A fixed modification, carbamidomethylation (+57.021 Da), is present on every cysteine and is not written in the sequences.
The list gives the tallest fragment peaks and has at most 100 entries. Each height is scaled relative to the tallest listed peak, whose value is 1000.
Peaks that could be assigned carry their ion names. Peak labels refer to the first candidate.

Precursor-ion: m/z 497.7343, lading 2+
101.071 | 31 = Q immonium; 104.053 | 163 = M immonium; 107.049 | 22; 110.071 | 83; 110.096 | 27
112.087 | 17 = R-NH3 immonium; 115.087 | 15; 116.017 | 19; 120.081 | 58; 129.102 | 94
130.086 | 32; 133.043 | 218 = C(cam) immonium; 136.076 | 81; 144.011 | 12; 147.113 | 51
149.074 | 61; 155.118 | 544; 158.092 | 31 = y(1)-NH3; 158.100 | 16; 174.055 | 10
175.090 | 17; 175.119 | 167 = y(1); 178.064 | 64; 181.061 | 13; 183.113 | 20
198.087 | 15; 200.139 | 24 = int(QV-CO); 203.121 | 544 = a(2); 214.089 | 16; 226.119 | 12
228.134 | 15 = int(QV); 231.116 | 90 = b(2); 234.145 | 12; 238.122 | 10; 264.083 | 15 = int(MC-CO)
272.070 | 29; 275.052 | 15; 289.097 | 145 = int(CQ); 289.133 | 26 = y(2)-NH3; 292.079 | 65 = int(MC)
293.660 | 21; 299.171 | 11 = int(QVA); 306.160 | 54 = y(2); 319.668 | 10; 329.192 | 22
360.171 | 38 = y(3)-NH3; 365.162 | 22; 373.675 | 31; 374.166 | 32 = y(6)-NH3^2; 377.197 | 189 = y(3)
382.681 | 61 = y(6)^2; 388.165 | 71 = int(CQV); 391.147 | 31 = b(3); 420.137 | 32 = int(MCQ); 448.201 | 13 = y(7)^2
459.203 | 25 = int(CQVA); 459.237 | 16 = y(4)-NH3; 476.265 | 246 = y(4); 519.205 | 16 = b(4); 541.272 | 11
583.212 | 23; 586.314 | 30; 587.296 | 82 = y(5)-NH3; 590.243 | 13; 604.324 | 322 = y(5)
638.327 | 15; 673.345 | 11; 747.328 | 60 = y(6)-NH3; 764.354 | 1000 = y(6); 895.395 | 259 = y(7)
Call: VMCQVAMR - 99%
Precursor mass error: -1.8 ppm | Explained intensity: 73% | Backbone bonds with an ion: 7 of 7 | From protein: Alpha-1B-glycoprotein (A1bg, Q19LI2) | Cleavage: one end was not made by the enzyme | Order not fixed by the main ion series: none

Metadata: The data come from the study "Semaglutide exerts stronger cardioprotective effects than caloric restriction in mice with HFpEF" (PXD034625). The biological source of the sample is Mus musculus. Experimental condition: material: blood plasma. Digest: trypsin. Acquired with HCD fragmentation.